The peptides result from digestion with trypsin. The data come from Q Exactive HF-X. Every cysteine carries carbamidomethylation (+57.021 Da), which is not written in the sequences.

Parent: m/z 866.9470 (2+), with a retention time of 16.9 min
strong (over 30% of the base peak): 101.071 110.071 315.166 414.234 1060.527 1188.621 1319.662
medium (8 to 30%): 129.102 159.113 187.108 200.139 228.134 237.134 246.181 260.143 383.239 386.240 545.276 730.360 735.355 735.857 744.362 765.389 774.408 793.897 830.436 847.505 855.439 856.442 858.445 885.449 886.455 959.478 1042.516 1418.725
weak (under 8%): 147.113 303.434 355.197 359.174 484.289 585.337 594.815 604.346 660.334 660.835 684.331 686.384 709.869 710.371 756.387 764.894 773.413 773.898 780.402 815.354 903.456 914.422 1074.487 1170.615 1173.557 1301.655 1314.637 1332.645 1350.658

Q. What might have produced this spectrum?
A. SVQVMKTEGSTTTHVK (prob. 99%)

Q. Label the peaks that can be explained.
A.
m/z 101.07: immonium Q
m/z 110.07: immonium H
m/z 129.10: y1-H2O
m/z 147.11: y1
m/z 159.11: a2
m/z 187.11: b2
m/z 200.14: int. VQ-CO
m/z 228.13: int. VQ
m/z 237.13: int. HV
m/z 246.18: y2
m/z 260.14: int. MK
m/z 315.17: b3
m/z 359.17: int. QVM
m/z 383.24: y3
m/z 386.24: a4
m/z 414.23: b4
m/z 484.29: y4
m/z 545.28: b5
m/z 585.34: y5
m/z 594.82: y11++
m/z 660.33: y12++
m/z 660.84: y12++ M+1
m/z 686.38: y6
m/z 709.87: y13++
m/z 710.37: y13++ M+1
m/z 735.36: b14-H2O++
m/z 735.86: b14-H2O++ M+1
m/z 744.36: b14++
m/z 756.39: y7-NH3
m/z 764.89: y14-H2O++
m/z 765.39: y14-NH3++
m/z 773.41: y7
m/z 773.90: y14++
m/z 793.90: b15++
m/z 830.44: y8
m/z 885.45: b8-H2O
m/z 886.46: b8-H2O M+1
m/z 903.46: b8
m/z 959.48: y9
m/z 1042.52: y10-H2O
m/z 1060.53: y10
m/z 1170.62: y11-H2O
m/z 1188.62: y11
m/z 1301.66: y12-H2O
m/z 1319.66: y12
m/z 1332.65: b13-H2O
m/z 1350.66: b13
m/z 1418.73: y13

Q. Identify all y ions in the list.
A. y1, y2, y3, y4, y5, y6, y7, y8, y9, y10, y11, y12, y13 and y14.